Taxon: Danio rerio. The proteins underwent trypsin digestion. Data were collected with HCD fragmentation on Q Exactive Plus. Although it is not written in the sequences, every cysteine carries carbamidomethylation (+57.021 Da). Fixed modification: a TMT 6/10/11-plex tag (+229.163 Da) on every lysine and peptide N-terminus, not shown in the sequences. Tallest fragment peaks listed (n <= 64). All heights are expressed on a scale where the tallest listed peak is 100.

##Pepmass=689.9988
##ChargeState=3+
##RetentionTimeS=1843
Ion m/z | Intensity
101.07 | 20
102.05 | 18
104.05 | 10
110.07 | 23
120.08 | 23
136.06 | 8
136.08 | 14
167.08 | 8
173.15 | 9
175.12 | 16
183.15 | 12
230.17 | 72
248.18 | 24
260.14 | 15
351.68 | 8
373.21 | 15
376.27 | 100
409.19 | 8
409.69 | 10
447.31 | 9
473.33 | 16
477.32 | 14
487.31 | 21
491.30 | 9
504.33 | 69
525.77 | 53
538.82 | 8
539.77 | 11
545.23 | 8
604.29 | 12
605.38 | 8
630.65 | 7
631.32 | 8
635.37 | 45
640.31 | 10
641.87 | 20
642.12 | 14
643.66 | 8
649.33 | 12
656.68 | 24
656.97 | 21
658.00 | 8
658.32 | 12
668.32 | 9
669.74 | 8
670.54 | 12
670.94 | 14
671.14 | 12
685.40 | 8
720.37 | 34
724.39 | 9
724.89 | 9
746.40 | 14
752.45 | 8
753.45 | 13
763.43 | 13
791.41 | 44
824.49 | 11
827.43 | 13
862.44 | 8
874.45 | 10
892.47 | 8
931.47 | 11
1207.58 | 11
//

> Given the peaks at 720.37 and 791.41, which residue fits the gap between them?
A gap of 71.04 fits alanine (A), residue mass 71.04.

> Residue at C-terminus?
Residue: lysine (K).

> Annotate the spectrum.
y1	376.27
y2	504.33
y3	635.37
y4	763.43
y5	892.47
b5	649.33
b6	720.37
b7	791.41
b8	862.44
y2-NH3	487.31
y4-NH3	746.40
b5-H2O	631.32
b9-H3PO4	931.47
b11-H3PO4	1207.58
immonium Q	101.07
immonium E	102.05
immonium M	104.05
immonium F	120.08
intact tag	230.17

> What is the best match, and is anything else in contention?
TSSGSAAAS(ph)FEQMQK
Confidence: near certain
Could also be: none

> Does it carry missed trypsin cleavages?
Zero missed sites.

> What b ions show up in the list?
b5, b6, b7 and b8.

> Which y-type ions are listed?
y1, y2, y3, y4 and y5.